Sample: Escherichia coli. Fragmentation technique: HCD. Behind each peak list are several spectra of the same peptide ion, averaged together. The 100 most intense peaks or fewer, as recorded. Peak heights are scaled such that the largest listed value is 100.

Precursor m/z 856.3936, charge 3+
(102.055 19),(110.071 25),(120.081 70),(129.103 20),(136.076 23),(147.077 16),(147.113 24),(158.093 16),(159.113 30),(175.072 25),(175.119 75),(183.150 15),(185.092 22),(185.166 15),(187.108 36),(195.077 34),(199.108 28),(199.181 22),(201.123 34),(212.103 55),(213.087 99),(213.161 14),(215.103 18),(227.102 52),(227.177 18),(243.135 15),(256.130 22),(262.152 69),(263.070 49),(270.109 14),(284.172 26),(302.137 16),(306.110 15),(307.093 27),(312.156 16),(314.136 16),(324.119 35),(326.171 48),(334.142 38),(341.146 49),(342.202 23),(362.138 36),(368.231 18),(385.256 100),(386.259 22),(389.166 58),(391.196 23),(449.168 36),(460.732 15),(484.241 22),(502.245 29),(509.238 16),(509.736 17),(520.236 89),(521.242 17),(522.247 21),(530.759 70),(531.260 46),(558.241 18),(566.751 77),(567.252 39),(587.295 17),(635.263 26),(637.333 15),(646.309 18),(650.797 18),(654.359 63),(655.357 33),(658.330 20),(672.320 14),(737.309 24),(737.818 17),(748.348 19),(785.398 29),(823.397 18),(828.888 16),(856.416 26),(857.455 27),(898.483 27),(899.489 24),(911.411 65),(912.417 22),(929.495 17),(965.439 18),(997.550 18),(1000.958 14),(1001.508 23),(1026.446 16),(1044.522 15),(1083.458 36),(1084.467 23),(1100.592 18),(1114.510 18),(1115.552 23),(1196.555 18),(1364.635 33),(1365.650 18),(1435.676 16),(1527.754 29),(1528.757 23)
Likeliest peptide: NPEVQALLNDAPALGDYLDEESR with a potassium ion in place of a proton (+37.956 Da); the site is not settled (99%)
Source protein: Histidine--tRNA ligase (hisS, P60906)
Location: 212-234
Peak annotations:
* 520.236 = y4
* 175.119 = y1
* 262.152 = y2
* 911.411 = y7
* 212.103 = b2
* 341.146 = b3
* 326.171 = internal PEV
* 1083.458 = y9
* 324.119 = b3-NH3
* 195.077 = b2-NH3
* 1364.635 = y12
* 635.263 = y5
* 391.196 = y3
* 136.076 = immonium Y
* 1084.467 = y9 isotope
* 912.417 = y7 isotope
* 102.055 = immonium E
* 748.348 = y6
* 1365.650 = y12 isotope
* 1196.555 = y10
* 521.242 = y4 isotope
* 158.093 = y1-NH3
* 1026.446 = y8
* 1435.676 = y13